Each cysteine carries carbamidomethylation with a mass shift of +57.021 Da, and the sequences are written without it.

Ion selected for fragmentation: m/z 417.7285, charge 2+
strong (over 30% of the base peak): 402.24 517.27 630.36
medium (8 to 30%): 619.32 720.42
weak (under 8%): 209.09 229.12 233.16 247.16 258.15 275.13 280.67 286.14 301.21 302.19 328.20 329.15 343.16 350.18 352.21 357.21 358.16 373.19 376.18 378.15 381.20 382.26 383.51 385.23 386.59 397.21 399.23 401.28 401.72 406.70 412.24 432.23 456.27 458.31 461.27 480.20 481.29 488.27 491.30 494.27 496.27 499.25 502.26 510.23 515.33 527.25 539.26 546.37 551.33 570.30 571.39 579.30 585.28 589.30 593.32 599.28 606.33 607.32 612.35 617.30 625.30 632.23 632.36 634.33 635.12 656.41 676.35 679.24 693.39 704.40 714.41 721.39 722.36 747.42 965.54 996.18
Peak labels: 517.27 (y5) | 630.36 (y6) | 402.24 (y4) | 385.23 (y4-17) | 328.20 (y3-17) | 612.35 (y6-18) | 589.30 (b6) | 376.18 (int(FID)) | 343.16 (int(DGVA)) | 229.12 (y2-17)
Interpretation: GFIDGVAR
P(correct): 0.98
Formula: C37H59N11O11; Calculated monoisotopic mass: 833.4396 Da; Precursor mass error: +3.5 ppm; Explained intensity: 57%; Bond coverage: 4 of 7

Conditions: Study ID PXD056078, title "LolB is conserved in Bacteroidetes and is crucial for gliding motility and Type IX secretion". Organism: Flavobacterium johnsoniae. The peptides result from digestion with trypsin. These spectra were measured on timsTOF Pro.